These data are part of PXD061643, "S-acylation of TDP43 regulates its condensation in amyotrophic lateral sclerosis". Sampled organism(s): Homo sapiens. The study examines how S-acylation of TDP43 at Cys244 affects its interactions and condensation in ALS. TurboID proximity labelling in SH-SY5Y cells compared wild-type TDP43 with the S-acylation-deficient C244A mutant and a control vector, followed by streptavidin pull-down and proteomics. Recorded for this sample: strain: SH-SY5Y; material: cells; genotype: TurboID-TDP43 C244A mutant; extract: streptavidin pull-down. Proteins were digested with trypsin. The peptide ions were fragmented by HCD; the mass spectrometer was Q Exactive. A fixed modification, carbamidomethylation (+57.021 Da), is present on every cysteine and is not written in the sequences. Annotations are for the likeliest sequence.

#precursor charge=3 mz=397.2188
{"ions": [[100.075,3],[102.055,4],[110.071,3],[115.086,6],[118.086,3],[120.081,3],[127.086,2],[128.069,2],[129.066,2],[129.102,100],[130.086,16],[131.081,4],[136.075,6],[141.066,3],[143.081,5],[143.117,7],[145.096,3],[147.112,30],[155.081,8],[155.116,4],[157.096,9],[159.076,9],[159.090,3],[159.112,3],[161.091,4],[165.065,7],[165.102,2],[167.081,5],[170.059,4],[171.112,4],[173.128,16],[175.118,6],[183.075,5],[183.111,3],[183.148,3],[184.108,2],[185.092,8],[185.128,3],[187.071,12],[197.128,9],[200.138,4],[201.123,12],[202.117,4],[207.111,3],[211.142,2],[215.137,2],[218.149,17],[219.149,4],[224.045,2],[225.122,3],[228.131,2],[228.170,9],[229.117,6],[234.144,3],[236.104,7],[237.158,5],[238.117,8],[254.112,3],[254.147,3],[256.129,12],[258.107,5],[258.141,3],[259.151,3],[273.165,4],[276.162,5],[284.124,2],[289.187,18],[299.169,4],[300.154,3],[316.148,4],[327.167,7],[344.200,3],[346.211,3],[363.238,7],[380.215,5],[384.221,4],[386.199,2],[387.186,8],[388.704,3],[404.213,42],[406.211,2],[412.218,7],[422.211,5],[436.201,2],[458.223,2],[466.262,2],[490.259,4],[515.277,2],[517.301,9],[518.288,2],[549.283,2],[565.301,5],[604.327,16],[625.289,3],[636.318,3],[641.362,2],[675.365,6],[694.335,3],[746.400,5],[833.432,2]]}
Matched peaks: y1 (147.112); y2 (218.149); y3 (289.187); y3++ (145.096); y4 (404.213); y5 (517.301); y5++ (259.151); b2 (197.128); b3 (344.200); y1-H2O (129.102); y1-NH3 (130.086); y2-H2O (200.138); y2-NH3 (201.123); y4-H2O (386.199); y4-NH3 (387.186); int. DAA (258.107); int. LDA (300.154); F immonium (120.081)
Call: VPFTDLLDAAK (0.99)
Matched intensity: 43%
Protein: AMP deaminase 2 (AMPD2, Q01433)
Taxon: Homo sapiens
Peptide ends: one end was not made by the enzyme
Order not shown by the fragments: V1-P2, T4-L6